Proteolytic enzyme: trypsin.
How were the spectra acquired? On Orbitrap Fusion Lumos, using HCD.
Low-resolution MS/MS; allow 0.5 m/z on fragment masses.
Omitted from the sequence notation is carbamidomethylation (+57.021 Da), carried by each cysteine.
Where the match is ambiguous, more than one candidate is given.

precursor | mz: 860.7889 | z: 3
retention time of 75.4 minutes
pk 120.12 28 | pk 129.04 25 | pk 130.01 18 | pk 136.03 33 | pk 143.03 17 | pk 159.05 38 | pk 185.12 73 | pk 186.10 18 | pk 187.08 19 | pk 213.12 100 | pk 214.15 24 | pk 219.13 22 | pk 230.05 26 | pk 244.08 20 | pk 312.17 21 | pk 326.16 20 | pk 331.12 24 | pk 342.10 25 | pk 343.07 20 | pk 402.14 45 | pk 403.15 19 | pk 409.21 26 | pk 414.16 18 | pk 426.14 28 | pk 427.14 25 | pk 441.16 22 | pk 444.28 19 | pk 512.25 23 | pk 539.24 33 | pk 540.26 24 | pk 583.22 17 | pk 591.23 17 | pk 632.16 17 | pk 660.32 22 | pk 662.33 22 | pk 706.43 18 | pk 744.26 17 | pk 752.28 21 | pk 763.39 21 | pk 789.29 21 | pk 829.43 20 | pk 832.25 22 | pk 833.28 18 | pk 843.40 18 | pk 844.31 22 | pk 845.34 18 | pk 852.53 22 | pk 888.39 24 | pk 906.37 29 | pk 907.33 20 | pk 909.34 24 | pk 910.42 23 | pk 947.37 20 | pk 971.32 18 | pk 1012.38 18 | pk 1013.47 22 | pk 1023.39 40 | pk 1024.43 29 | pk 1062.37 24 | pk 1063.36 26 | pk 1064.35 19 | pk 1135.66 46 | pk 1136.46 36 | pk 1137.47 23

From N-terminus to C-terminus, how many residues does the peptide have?
Residues: 24.

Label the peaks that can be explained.
| m/z | ion |
|---|---|
| 402.14 | y4 |
| 539.24 | y5 +H |
| 852.53 | y8 +TLV |
| 909.34 | y9 +G |
| 1023.39 | y10 +N |
| 512.25 | y10(2+) |
| 844.31 | y15(2+) |
| 213.12 | b2 +LV |
| 312.17 | b3 +V |
| 409.21 | b4 +P |
| 752.28 | b7 +EDV |
| 129.04 | y1-H2O |
| 185.12 | a2 |
| 136.03 | Imm-Y |
| 1024.43 | y10 isotope |

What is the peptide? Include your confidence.
LVVPEDVAANCLYLNGTLVHPSAK [secure]

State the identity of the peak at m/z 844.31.
The ion observed at m/z 844.31 is y15(2+). It represents the last 15 residues (NCLYLNGTLVHPSAK), charge 2+.

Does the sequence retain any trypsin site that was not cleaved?
None.

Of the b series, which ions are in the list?
b2, b3, b4 and b7.

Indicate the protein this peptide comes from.
Dimethylargininase (A0A913WUF8), residues 205 to 228.